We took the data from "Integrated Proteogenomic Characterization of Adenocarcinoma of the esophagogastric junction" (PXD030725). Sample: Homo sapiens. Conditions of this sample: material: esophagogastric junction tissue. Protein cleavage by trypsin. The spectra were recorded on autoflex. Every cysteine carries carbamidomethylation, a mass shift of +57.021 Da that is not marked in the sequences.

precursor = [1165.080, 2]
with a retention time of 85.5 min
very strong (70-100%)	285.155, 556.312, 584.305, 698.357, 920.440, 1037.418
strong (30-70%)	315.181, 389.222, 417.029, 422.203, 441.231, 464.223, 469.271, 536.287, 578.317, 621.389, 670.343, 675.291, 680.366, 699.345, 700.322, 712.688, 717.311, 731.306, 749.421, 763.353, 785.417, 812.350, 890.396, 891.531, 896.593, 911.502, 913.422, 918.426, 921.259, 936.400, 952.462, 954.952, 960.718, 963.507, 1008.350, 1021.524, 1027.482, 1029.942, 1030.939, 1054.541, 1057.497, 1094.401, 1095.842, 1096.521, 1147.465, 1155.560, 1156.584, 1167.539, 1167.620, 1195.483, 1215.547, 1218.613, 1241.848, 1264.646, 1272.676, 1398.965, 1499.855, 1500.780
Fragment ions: y(5) 680.366; y(11) 1272.676; y(13) 1500.780; b(3) 285.155; b(6) 584.305; b(7) 698.357; b(10) 1057.497; b(12) 1215.547; y(2)-H2O 315.181; b(8)-NH3 812.350; b(11)-H2O 1096.521; a(6) 556.312; parent-NH3 2+ 1156.584
Best candidate: GQVIDANMVEGTAYLSSFLWK (confidence 90%)
Modified residues: none
Elemental formula: C106H161N25O32S
Explained intensity: 23%
Cleavages seen: 7 of 20
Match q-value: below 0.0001
Protein: Alpha-methylacyl-CoA racemase (AMACR, Q9UHK6)
Residues: 177-197
Neutral mass: 2328.145 Da
Order not shown by the fragments: G1-V3, I4-A6, V9-E10, G11-T12, A13-S16, S17-K21